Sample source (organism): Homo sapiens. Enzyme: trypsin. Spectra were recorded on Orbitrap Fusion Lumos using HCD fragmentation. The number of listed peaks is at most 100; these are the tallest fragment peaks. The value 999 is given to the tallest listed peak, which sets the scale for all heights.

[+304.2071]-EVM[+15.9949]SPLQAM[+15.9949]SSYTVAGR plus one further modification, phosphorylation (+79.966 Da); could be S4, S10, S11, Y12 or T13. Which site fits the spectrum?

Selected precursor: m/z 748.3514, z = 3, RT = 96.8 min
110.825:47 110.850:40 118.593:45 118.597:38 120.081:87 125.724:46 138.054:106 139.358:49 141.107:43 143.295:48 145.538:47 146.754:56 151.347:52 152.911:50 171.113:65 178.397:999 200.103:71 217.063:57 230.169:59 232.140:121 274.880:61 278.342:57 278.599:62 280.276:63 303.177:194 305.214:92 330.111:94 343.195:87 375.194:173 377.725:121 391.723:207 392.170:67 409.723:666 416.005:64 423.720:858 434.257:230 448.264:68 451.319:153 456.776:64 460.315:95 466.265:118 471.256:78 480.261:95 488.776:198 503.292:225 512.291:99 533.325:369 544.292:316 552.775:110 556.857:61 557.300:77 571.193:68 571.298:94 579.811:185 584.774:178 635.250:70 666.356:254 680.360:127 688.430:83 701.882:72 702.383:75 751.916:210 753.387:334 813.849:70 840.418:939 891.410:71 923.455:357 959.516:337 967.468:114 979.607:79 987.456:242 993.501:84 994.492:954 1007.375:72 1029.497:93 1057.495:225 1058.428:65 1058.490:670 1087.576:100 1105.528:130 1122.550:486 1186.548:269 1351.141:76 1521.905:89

The residue carrying it is S4: [+304.2071]-EVM[+15.9949]S[+79.9663]PLQAM[+15.9949]SSYTVAGR. A modification at S4 accounts for y8 at 840.418, y10 at 1058.490 and y11 at 1186.548, whereas one at S10 does not. Putting the modification on S4 matches y7 at 753.387, y8 at 840.418 and y10 at 1058.490; putting it on S11 does not. There is a fit between y7 at 753.387, y8 at 840.418 and y10 at 1058.490 and S4, and none between y7 at 753.387, y8 at 840.418 and y10 at 1058.490 and Y12.

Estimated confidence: 0.99
Peaks accounted for:
y2 232.140
y3 303.177
cleaved tag 305.214
b1 434.257
y5 503.292
b2 533.325
y11-H2O(2+) 584.774
y6 666.356
b3 680.360
y7 753.387
y8 840.418
y9-CH4SO 923.455
b6-H3PO4 959.516
y9 987.456
b6-CH4SO 993.501
y10-CH4SO 994.492
a6 1029.497
b6 1057.495
y10 1058.490
b7-H3PO4 1087.576
y11-CH4SO 1122.550
y11 1186.548